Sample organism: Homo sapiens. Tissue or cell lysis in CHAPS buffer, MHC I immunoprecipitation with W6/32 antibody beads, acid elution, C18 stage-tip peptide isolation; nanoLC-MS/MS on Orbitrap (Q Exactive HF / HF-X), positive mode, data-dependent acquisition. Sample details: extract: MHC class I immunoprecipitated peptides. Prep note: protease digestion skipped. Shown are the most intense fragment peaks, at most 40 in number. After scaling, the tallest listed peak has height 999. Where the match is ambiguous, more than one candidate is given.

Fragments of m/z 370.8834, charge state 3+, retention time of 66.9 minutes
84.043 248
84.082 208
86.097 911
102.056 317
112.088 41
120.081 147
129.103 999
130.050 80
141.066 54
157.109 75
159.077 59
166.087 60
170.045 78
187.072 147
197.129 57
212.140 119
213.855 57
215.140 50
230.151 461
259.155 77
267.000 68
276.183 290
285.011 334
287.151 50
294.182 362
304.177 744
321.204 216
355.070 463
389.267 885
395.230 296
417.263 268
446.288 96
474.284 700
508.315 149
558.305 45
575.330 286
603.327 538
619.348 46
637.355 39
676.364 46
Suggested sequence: RFIGELTKF
Conf.: 99%
Modifications: none | Molecular formula: C53H83N13O13 | Theoretical neutral mass: 1109.6233 Da | Bond coverage: 7 of 8 | Protein: Regulator of nonsense transcripts 2 (UPF2, Q9HAU5) | Stretches of unproven order: R1-F2
Assigned peaks: 84.043 E-H2O immonium, 84.082 K-NH3 immonium, 86.097 L/I immonium, 102.056 E immonium, 112.088 R-NH3 immonium, 120.081 F immonium, 159.077 int GE-CO, 166.087 y1, 187.072 int GE, 197.129 int LT-H2O, 212.140 int TK-H2O, 215.140 int LT, 230.151 int TK, 276.183 a2, 287.151 b2-NH3, 294.182 y2, 304.177 b2, 389.267 a3, 395.230 y3, 417.263 b3, 446.288 a4, 474.284 b4, 508.315 y4, 575.330 a5, 603.327 b5, 619.348 y5-H2O, 637.355 y5, 676.364 y6-H2O